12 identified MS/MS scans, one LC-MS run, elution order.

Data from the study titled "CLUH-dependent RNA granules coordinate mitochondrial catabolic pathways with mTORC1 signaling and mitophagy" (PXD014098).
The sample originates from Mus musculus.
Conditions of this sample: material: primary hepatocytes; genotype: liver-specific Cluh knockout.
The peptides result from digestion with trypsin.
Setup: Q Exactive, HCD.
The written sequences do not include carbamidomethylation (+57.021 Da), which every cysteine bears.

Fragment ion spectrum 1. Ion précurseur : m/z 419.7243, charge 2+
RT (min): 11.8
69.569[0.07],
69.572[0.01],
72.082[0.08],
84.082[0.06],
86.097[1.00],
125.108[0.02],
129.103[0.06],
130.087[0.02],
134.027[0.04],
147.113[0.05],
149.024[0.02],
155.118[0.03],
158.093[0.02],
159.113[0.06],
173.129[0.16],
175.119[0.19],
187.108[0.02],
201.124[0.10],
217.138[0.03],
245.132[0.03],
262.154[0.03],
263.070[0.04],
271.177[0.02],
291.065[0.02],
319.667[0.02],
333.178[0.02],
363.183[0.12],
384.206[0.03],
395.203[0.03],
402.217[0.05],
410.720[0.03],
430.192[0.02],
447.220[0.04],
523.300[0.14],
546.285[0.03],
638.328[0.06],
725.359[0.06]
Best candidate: LSDYRGK
Assignment confidence: 95%
Explained peaks: imm. L/I at 86.097 | a2 at 173.129 | y4 at 523.300 | y6++ at 363.183 | b2 at 201.124 | imm. K-NH3 at 84.082 | y1-H2O at 129.103 | y5 at 638.328 | y6 at 725.359 | y1 at 147.113 | y4++ at 262.154 | precursor-H2O++ at 410.720 | y5++ at 319.667 | y1-NH3 at 130.087 | y2-NH3 at 187.108

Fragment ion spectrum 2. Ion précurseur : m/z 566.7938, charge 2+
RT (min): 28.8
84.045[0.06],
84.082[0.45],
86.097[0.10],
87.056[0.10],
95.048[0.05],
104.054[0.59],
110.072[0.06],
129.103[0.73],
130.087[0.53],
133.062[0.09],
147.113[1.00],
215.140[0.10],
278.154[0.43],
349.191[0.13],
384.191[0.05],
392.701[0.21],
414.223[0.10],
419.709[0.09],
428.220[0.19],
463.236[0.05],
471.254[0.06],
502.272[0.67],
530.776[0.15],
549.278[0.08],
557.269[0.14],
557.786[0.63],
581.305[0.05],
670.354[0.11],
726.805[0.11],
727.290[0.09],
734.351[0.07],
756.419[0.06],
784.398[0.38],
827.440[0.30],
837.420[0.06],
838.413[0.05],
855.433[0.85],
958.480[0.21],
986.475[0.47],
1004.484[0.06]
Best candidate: EIREAANAMK
Assignment confidence: 99%
Explained peaks: y1 at 147.113 | b8 at 855.433 | y1-H2O at 129.103 | y9++ at 502.272 | precursor-H2O++ at 557.786 | imm. M at 104.054 | y1-NH3 at 130.087 | b9 at 986.475 | imm. K-NH3 at 84.082 | y2 at 278.154 | b7 at 784.398 | a8 at 827.440 | a9 at 958.480 | b7++ at 392.701 | b8++ at 428.220 | y3 at 349.191 | b6 at 670.354 | a2 at 215.140 | imm. N at 87.056 | imm. L/I at 86.097 | b8-NH3++ at 419.709 | y7 at 734.351 | b8-H2O at 837.420 | imm. E-H2O at 84.045 | b8-NH3 at 838.413 | b5-H2O at 581.305 | b7-NH3++ at 384.191 | y4 at 463.236

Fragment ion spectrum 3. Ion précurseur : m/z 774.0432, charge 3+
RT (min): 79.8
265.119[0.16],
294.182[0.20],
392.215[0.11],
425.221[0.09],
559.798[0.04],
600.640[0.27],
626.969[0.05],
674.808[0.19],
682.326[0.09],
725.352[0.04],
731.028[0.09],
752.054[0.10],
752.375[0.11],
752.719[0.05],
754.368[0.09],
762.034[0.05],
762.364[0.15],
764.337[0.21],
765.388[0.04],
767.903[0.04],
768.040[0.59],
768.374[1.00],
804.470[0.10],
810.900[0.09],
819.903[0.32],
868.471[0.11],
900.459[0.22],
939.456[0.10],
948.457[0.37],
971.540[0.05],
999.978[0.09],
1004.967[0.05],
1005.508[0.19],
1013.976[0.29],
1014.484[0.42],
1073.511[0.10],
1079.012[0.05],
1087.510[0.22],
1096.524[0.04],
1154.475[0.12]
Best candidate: EYLDHQSGRPRAIDQEMFK
Assignment confidence: 90%
Explained peaks: precursor-NH3+++ at 768.374 | precursor-H2O+++ at 768.040 | b17++ M+1 at 1014.484 | b16++ at 948.457 | b14++ at 819.903 | b17++ at 1013.976 | y15++ at 900.459 | b18++ at 1087.510 | y2 at 294.182 | y17-H2O++ at 1005.508 | a2 at 265.119 | b16-H2O++ at 939.456 | b14-H2O++ at 810.900 | y3 at 425.221 | y18+++ at 731.028 | y5 at 682.326 | b17-H2O++ at 1004.967 | y13++ at 767.903

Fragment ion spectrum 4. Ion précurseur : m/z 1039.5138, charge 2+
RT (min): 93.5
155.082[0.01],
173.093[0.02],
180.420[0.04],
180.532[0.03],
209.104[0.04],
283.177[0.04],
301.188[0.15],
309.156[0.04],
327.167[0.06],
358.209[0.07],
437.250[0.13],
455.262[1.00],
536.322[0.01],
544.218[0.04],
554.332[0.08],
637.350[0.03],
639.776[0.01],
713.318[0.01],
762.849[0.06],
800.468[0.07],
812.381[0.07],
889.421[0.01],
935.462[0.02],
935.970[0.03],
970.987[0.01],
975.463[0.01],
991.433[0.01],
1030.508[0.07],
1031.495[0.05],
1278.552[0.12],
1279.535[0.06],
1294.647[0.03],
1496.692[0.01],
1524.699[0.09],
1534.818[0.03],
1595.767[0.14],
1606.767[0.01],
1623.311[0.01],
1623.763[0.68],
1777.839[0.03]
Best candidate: HAYGDQYRATDFVVPGPGK
Assignment confidence: 99%
Explained peaks: y5 at 455.262 | b14 at 1623.763 | y3 at 301.188 | a14 at 1595.767 | b11 at 1278.552 | b13 at 1524.699 | y6 at 554.332 | b14++ at 812.381 | precursor-H2O++ at 1030.508 | y8 at 800.468 | y4 at 358.209 | b13++ at 762.849 | b2 at 209.104 | int(PGPG) at 309.156 | y3-H2O at 283.177 | b5 at 544.218 | b16 at 1777.839 | y17++ M+1 at 935.970 | y14 at 1534.818 | y17++ at 935.462 | int(AT) at 173.093 | int(PG) at 155.082 | b16++ at 889.421 | b12++ at 713.318 | y18++ at 970.987 | b8 at 991.433 | a13 at 1496.692 | b11++ at 639.776

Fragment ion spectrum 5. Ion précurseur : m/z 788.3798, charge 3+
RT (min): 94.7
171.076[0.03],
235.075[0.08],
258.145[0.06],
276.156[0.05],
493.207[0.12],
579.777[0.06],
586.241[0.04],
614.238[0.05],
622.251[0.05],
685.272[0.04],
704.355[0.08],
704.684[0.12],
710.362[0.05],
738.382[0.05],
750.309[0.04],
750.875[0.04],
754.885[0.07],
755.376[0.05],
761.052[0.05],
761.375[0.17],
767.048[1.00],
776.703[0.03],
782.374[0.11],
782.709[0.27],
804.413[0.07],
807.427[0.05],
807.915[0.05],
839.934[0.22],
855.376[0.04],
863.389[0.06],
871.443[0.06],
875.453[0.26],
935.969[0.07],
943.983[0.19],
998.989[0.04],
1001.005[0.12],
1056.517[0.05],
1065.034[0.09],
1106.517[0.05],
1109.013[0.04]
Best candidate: SM[Oxidation]QNHAAVFRVGSVLQEGCEK
Assignment confidence: 99%
Explained peaks: precursor-CH4SO+++ at 767.048 | precursor-NH3+++ at 782.709 | y16++ at 875.453 | y15++ at 839.934 | y17++ at 943.983 | y18++ at 1001.005 | y4 at 493.207 | precursor-H2O+++ at 782.374 | y19++ at 1065.034 | b2 at 235.075 | b17++ at 935.969 | y14++ at 804.413 | y13++ at 754.885 | b16++ at 871.443 | b10++ at 579.777 | y7 at 863.389 | y2-H2O at 258.145 | b5 at 614.238 | y5 at 622.251 | y10 at 1106.517 | y19-NH3++ at 1056.517 | y2 at 276.156 | y19+++ at 710.362 | y6 at 750.309 | b20++ at 1109.013 | b6 at 685.272 | a5 at 586.241 | b14++ at 750.875 | b8 at 855.376 | b2-CH4SO at 171.076

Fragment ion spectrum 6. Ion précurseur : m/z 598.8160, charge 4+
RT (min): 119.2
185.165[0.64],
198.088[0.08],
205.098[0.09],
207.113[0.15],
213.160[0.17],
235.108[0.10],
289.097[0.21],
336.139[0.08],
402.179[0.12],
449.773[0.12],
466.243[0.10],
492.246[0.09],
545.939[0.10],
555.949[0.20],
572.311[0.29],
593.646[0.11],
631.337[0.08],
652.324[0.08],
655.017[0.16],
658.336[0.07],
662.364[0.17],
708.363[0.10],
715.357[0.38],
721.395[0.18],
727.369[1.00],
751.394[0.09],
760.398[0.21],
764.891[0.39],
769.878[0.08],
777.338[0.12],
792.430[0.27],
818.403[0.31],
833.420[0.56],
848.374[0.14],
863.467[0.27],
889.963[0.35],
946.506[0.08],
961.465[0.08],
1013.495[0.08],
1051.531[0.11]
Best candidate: LVGCAIIHVNGDSPEEVVRATR
Assignment confidence: 99%
Explained peaks: y20+++ at 727.369 | a2 at 185.165 | y15++ at 833.420 | y14++ at 764.891 | y13++ at 715.357 | y16++ at 889.963 | y10++ at 572.311 | y21+++ at 760.398 | int(GCA) at 289.097 | y15+++ at 555.949 | b2 at 213.160 | y18+++ at 655.017 | int(GCAI) at 402.179 | y16+++ at 593.646 | y19+++ at 708.363 | y17++ at 946.506 | y17+++ at 631.337 | y12++ at 658.336

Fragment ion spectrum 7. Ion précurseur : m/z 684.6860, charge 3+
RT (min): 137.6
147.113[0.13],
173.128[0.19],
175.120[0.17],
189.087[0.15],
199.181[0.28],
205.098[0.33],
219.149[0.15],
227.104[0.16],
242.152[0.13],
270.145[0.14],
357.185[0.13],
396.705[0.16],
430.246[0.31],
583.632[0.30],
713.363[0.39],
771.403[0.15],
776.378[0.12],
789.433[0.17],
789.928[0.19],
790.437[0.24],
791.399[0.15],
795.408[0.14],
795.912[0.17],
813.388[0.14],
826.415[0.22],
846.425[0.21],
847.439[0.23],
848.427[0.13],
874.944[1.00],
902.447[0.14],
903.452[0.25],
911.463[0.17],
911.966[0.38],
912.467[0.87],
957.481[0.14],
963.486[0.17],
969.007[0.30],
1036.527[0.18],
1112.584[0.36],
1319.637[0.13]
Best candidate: FGVPAEGRSPPPFPGEPWK
Assignment confidence: 90%
Explained peaks: y16++ at 874.944 | y6 at 713.363 | b2 at 205.098 | y3 at 430.246 | y16+++ at 583.632 | y15++ at 826.415 | y9-H2O at 1036.527 | y8 at 957.481 | y6++ at 357.185 | y1 at 147.113

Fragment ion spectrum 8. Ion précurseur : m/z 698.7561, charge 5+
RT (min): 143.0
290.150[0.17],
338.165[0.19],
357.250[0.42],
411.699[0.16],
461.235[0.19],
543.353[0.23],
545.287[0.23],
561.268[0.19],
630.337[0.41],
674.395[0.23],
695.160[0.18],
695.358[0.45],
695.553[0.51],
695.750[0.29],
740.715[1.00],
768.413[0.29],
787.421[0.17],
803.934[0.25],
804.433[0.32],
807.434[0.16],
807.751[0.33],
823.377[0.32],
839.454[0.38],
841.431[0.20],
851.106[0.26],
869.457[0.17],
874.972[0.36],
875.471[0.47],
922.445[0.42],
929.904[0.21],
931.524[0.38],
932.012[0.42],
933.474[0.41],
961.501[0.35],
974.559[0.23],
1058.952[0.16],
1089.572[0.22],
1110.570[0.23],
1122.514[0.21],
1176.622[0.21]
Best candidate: QAQLHDFVMSLPEKYETNVGIQGSQLSRGEK
Assignment confidence: 90%
Explained peaks: y20+++ at 740.715 | precursor-NH3^5 M+1 at 695.553 | precursor-NH3^5 at 695.358 | b8-NH3 at 922.445 | y12++ at 630.337 | y17++ at 933.474 | y9 at 961.501 | b7-NH3 at 823.377 | precursor-NH3^5 M+2 at 695.750 | y23+++ at 851.106 | y10++ at 545.287 | y20++ at 1110.570 | y10 at 1089.572 | b8-H2O++ at 461.235 | b6-H2O++ at 338.165 | precursor-H2O^5 at 695.160 | y15++ at 787.421 | b7-H2O++ at 411.699

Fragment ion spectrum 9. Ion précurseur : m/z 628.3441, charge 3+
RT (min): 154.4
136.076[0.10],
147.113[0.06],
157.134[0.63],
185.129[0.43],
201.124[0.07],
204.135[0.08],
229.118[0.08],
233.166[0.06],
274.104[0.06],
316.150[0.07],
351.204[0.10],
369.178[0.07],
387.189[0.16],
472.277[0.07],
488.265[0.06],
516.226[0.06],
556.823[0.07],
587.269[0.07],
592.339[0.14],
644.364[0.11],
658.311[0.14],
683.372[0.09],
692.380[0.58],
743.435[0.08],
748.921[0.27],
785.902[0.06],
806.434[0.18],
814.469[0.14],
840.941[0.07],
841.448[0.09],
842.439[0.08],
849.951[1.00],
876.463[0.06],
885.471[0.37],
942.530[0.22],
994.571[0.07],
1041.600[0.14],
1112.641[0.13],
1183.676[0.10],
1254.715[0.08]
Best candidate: LASDIEAAAVQAVRHFGK
Assignment confidence: 99%
Explained peaks: y16++ at 849.951 | a2 at 157.134 | y13++ at 692.380 | b2 at 185.129 | y17++ at 885.471 | y14++ at 748.921 | y8 at 942.530 | y15++ at 806.434 | b4 at 387.189 | y11++ at 592.339 | y7 at 814.469 | y9 at 1041.600 | y10 at 1112.641 | y5 at 644.364 | y3 at 351.204 | y11 at 1183.676 | y13-H2O++ at 683.372 | y16-H2O++ M+1 at 841.448 | y2 at 204.135 | y12 at 1254.715 | int(DI) at 229.118 | y6 at 743.435 | int(DI-CO) at 201.124 | b4-H2O at 369.178 | y16-H2O++ at 840.941 | int(SDI) at 316.150 | y10++ at 556.823 | y17-H2O++ at 876.463 | y4 at 488.265 | int(ASD) at 274.104 | y1 at 147.113

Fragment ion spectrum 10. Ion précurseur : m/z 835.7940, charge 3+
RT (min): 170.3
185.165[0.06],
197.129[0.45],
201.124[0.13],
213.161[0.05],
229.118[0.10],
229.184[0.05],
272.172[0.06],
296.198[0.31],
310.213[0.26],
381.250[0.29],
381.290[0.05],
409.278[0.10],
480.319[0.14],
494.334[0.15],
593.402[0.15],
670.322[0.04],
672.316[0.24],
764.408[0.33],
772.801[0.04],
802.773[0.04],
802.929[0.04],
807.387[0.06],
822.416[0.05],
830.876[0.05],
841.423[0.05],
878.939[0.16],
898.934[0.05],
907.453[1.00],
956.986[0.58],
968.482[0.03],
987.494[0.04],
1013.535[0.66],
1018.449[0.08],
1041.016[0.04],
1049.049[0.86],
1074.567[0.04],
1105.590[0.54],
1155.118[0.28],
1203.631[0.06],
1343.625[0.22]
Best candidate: VPVIALVGNDAGWTQISREQVPR
Assignment confidence: 90%
Explained peaks: y16++ at 907.453 | y19++ at 1049.049 | y18++ at 1013.535 | y17++ at 956.986 | y20++ at 1105.590 | b2 at 197.129 | y13++ at 764.408 | b3 at 296.198 | int(PVIA) at 381.250 | y21++ at 1155.118 | int(PVI) at 310.213 | y15++ at 878.939 | int(PVIAL) at 494.334 | b6 at 593.402 | b5 at 480.319 | int(IS) at 201.124 | b4 at 409.278 | int(VI-CO) at 185.165 | y2 at 272.172 | y16-NH3++ at 898.934 | int(VI) at 213.161 | y22+++ at 802.773

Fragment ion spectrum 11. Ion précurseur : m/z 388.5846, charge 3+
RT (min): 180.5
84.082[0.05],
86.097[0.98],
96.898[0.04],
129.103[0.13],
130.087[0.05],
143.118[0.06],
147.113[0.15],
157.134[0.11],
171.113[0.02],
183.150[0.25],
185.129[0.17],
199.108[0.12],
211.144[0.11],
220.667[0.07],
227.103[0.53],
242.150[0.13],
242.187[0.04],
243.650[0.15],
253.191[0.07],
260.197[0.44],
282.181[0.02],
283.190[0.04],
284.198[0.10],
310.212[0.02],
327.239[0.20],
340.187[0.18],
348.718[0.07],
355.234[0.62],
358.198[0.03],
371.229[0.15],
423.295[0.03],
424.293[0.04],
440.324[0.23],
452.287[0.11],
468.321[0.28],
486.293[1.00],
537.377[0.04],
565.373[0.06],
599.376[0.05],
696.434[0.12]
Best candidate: IALGIPLPEIK
Assignment confidence: 98%
Explained peaks: y4 at 486.293 | imm. L/I at 86.097 | b4 at 355.234 | int(PE) at 227.103 | y2 at 260.197 | b5 at 468.321 | int(IP-CO) at 183.150 | a5 at 440.324 | a4 at 327.239 | int(LPE) at 340.187 | b2 at 185.129 | y1 at 147.113 | y3-H2O at 371.229 | y4++ at 243.650 | int(ALG) at 242.150 | y1-H2O at 129.103 | y6 at 696.434 | int(PE-CO) at 199.108 | a2 at 157.134 | int(IP) at 211.144 | int(LGI) at 284.198 | y6++ at 348.718 | int(LG-CO) at 143.118 | b6 at 565.373 | imm. K-NH3 at 84.082 | y1-NH3 at 130.087 | y5 at 599.376 | y2-H2O at 242.187 | a6 at 537.377 | int(LG) at 171.113

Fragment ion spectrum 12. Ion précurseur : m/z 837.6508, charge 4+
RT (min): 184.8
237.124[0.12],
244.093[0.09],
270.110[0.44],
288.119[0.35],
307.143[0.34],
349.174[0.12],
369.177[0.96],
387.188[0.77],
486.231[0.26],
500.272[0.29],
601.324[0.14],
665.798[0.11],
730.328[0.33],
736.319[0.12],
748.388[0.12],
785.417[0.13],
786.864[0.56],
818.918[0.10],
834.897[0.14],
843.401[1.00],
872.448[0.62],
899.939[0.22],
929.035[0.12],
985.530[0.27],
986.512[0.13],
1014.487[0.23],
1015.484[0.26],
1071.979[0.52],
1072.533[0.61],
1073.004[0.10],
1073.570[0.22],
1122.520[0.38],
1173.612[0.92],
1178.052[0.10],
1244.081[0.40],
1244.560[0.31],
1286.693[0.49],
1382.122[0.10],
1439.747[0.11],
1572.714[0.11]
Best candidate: LSSPVTYIDQTDDNIIIETLNHEHYECK
Assignment confidence: 90%
Explained peaks: y13++ at 843.401 | y12++ at 786.864 | y17++ at 1071.979 | y20++ at 1244.081 | y18++ at 1122.520 | y2 at 307.143 | y11++ at 730.328 | y16++ at 1014.487 | y14++ at 899.939 | y13-NH3++ at 834.897 | b7 at 748.388 | y5 at 736.319 | y12 at 1572.714 | y10++ at 665.798 | y19-NH3++ at 1178.052 | y22++ at 1382.122